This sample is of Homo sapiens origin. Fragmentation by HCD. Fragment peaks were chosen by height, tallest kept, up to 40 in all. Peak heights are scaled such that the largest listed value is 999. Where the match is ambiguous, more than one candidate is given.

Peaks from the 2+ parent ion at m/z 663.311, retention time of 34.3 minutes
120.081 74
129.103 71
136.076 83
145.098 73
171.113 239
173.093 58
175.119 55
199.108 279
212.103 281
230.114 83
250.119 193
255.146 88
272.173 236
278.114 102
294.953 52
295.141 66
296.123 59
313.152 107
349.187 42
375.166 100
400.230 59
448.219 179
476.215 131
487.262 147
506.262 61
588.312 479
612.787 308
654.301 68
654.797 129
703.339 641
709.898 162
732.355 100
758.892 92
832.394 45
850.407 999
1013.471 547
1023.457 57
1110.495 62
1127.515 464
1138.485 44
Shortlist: {"TPNYFDTSQPR": "high, 99%"}
Bond coverage: 10 of 10 | From protein: G-protein coupled receptor family C group 5 member B (GPRC5B, Q9NZH0) | Measured neutral mass: 1324.607 Da | Stretches of unproven order: none
Ion assignments: 120.081 = imm(F) | 136.076 = imm(Y) | 171.113 = a2 | 175.119 = y1 | 199.108 = b2 | 212.103 = internal PN | 250.119 = internal NY-CO | 255.146 = y2-NH3 | 272.173 = y2 | 278.114 = internal NY | 295.141 = b3-H2O | 296.123 = b3-NH3 | 313.152 = b3 | 375.166 = internal PNY | 400.230 = y3 | 448.219 = a4 | 476.215 = b4 | 487.262 = y4 | 588.312 = y5 | 612.787 = y10²⁺ | 654.301 = precursor-H2O²⁺ | 654.797 = precursor-NH3²⁺ | 703.339 = y6 | 832.394 = y7-H2O | 850.407 = y7 | 1013.471 = y8 | 1110.495 = y9-NH3 | 1127.515 = y9